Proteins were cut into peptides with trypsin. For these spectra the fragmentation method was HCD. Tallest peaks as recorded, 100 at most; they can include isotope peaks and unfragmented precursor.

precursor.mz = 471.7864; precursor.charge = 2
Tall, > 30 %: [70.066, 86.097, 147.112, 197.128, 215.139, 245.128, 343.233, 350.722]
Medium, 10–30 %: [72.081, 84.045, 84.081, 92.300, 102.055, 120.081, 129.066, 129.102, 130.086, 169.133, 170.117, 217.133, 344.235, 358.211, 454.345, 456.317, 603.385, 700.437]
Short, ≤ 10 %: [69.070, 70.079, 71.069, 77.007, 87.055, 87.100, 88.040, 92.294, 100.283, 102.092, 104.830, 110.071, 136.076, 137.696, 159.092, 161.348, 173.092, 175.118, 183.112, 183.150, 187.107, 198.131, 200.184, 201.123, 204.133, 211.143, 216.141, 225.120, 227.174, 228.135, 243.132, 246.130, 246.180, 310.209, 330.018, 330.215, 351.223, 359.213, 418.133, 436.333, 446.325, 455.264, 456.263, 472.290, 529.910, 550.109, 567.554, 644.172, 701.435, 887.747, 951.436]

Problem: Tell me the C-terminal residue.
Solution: Lysine, K.

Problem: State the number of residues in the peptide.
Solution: 8 residues long.

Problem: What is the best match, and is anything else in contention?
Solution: EIPFIPVK
Certainty: 99%

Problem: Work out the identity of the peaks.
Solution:
ion	m/z
a2	215.139
y3	343.233
imm L/I	86.097
imm P	70.066
internal PV	197.128
internal PF	245.128
y1	147.112
y6++	350.722
internal PF-CO	217.133
y6	700.437
internal PV-CO	169.133
y4	456.317
y1-NH3	130.086
imm F	120.081
y1-H2O	129.102
a1	102.055
y3 13C	344.235
internal IPF	358.211
imm V	72.081
y5	603.385
imm E-H2O	84.045
imm K-NH3	84.081
y6++ 13C	351.223
a2 13C	216.141
internal PFIP	455.264
y2	246.180
internal PV 13C	198.131
internal PF 13C	246.130
y6 13C	701.435
internal PFIP 13C	456.263
internal IP	211.143
b2	243.132
internal IPV	310.209
internal IPF 13C	359.213
internal IP-CO	183.150
b2-H2O	225.120
imm L/I 13C	87.100
imm P 13C	71.069